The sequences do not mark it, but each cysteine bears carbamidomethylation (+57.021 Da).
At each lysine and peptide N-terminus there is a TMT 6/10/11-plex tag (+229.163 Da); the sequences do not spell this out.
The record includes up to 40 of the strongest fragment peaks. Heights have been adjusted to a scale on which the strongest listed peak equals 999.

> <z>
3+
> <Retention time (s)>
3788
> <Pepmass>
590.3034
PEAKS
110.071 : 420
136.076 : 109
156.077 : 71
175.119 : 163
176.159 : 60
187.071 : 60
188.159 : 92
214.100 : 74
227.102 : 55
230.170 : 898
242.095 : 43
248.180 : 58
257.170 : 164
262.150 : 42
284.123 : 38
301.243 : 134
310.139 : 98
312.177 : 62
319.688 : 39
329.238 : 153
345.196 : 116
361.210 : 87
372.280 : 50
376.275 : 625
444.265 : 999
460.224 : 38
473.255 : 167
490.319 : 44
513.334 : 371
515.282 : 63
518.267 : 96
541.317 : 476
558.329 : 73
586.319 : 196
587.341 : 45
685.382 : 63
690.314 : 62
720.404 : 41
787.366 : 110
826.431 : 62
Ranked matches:
#1 VDPPMGEEGN[+0.9840]HK - 0.98
Modified residues: deamidation on N10
Calculated mass: 1767.8867 Da
Precursor mass error: +0.9 ppm
Matched intensity: 68%
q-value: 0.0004
Observed mass: 1767.888 Da
Order taken from the database: P4-G6, G9-N10
Fragment ions: imm(H) = 110.071, internal-GE = 187.071, intact tag = 230.170, y2^2+ = 257.170, a1 = 301.243, internal-DPP = 310.139, b1 = 329.238, y1 = 376.275, b2 = 444.265, y2 = 513.334, b3 = 541.317, y4 = 685.382, b6 = 826.431

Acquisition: The specimen is from Homo sapiens. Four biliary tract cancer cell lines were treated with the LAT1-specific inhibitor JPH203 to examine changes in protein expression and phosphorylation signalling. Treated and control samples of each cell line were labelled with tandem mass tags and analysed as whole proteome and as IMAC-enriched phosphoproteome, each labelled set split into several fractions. The sample: strain: KKU-213; material: biliary tract cancer cells; extract: whole proteome. Proteins were cut into peptides with trypsin. The measurements were made on Q Exactive.